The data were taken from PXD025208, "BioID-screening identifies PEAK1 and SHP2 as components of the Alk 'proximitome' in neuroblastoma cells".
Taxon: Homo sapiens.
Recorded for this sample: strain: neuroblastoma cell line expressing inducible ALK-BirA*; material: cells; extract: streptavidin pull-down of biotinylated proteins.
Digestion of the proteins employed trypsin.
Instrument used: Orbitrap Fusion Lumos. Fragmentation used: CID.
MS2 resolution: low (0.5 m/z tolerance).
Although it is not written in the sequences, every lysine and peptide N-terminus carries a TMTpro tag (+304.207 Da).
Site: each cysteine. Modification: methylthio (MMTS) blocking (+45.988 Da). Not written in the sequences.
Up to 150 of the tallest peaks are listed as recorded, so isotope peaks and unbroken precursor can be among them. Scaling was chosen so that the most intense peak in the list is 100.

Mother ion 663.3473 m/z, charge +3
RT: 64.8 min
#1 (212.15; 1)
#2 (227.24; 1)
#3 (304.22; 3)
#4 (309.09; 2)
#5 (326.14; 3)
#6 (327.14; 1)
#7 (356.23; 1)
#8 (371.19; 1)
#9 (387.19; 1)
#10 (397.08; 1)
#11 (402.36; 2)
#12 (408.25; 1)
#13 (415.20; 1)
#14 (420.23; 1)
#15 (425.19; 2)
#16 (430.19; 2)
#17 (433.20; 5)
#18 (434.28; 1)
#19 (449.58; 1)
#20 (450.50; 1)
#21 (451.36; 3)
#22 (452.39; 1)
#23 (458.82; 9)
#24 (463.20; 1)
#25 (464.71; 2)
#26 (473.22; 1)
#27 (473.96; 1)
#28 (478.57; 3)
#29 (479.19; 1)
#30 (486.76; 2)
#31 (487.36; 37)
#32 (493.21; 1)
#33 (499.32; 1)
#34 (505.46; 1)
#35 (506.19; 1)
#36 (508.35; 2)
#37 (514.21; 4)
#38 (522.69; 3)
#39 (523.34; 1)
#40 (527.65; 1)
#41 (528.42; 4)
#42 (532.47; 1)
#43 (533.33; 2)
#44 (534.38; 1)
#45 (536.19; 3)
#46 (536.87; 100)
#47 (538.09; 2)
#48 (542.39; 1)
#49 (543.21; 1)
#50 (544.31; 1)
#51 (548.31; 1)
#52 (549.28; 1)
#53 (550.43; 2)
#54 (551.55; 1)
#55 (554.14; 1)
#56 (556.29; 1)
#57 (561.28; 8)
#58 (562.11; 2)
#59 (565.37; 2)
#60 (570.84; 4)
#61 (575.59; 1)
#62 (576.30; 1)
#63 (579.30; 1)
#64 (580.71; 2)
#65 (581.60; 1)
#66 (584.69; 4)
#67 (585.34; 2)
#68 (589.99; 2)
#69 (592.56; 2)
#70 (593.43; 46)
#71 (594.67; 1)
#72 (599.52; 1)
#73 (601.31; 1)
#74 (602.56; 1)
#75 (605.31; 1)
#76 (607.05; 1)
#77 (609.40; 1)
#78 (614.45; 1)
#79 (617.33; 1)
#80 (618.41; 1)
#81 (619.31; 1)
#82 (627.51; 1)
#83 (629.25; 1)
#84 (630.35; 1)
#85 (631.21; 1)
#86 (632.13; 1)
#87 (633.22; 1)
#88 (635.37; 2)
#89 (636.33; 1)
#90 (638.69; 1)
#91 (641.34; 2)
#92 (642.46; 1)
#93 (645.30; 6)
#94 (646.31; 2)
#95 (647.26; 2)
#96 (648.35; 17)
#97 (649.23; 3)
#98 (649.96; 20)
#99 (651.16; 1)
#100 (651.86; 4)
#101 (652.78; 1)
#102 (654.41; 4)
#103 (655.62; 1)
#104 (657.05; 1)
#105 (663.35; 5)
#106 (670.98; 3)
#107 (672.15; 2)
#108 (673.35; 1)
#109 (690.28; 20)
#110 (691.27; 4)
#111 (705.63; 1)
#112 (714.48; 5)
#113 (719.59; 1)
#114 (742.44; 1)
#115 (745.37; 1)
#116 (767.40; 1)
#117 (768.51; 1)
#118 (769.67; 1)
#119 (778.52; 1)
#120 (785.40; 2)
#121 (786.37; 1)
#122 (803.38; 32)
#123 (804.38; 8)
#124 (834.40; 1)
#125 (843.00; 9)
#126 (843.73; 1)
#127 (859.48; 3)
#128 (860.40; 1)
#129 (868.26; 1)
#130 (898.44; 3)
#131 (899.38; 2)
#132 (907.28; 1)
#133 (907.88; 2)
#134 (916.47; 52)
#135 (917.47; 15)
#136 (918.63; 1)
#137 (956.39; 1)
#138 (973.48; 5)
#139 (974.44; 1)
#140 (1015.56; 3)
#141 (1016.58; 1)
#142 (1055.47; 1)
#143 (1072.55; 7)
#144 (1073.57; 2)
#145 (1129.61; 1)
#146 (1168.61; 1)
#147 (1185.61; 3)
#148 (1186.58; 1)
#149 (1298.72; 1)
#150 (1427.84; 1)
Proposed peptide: DLDPNNVIIEQEER (almost certain, 99%)
Elemental formula: C78[13C]7H139N21[15N]2O31; Calculated mass: 1987.0183 Da; Mass error: +0.9 ppm; Protein: Zinc finger CCHC domain-containing protein 17 (ZCCHC17, Q9NP64); Protein positions: 97-110; Species: Homo sapiens; Observed mass: 1987.020 Da; Residues whose order the peaks leave open: D1-D3, P4-N5, E13-R14
Fragment annotation: 304.22 y2 | 433.20 y3 | 434.28 y3 iso1 | 458.82 y7^2 | 487.36 b6^2 | 508.35 y8^2 | 536.87 b7^2 | 561.28 y4 | 562.11 y4 iso1 | 565.37 y9^2 | 593.43 b8^2 | 648.35 b3 | 649.23 b3 iso1 | 649.96 b9^2 | 670.98 y11^2 | 690.28 y5 | 691.27 y5 iso1 | 714.48 b10^2 | 803.38 y6 | 804.38 y6 iso1 | 843.00 b12^2 | 859.48 b5 | 860.40 b5 iso1 | 916.47 y7 | 917.47 y7 iso1 | 973.48 b6 | 974.44 b6 iso1 | 1015.56 y8 | 1016.58 y8 iso1 | 1072.55 b7 | 1073.57 b7 iso1 | 1185.61 b8 | 1186.58 b8 iso1